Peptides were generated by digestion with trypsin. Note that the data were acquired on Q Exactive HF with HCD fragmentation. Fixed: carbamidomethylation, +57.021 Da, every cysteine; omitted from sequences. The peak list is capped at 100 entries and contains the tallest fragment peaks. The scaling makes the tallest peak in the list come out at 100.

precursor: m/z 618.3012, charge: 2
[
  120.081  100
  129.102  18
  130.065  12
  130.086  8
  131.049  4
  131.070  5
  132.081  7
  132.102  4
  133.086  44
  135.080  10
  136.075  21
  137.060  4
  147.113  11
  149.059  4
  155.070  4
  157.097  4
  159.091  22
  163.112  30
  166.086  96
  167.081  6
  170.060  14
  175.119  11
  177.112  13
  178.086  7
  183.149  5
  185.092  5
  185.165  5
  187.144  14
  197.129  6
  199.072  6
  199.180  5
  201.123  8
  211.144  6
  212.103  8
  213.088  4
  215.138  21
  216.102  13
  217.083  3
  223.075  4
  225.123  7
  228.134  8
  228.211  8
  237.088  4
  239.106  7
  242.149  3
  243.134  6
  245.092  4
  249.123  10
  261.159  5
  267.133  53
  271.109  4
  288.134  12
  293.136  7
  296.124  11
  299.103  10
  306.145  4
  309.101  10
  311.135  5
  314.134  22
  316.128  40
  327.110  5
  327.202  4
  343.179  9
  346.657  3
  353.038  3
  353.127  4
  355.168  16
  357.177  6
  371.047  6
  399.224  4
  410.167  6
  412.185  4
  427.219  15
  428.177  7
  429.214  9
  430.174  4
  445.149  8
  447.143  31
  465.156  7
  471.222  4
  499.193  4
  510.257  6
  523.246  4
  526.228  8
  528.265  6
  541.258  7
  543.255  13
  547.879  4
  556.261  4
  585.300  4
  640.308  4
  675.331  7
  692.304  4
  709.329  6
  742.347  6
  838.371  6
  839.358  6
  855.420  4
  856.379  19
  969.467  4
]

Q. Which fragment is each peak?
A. 166.086 (y1 +F), 267.133 (y2 +T), 316.128 (b2 +WE), 429.214 (b3 +I), 543.255 (b4 +N), 640.308 (b5 +P), 856.379 (b7 +SE), 969.467 (b8 +L), 249.123 (y2-H2O), 675.331 (y6-H2O), 526.228 (b4-NH3), 709.329 (b6-H2O), 838.371 (b7-H2O), 839.358 (b7-NH3), 288.134 (a2), 296.124 (int. PSE-H2O), 314.134 (int. PSE), 357.177 (int. EIN), 427.219 (int. PSEL), 428.177 (int. NPSE), 528.265 (int. PSELT), 120.081 (immonium F), 159.091 (immonium W)

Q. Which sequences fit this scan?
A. {"WEINPSELTF": "99%"}

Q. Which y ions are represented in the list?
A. y1 and y2.

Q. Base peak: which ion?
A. The annotation at m/z 120.081 is immonium F, which stands for the immonium ion of phenylalanine.

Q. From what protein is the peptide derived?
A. Tyrosine-protein kinase Tec (TEC, P42680), residues 363 to 372.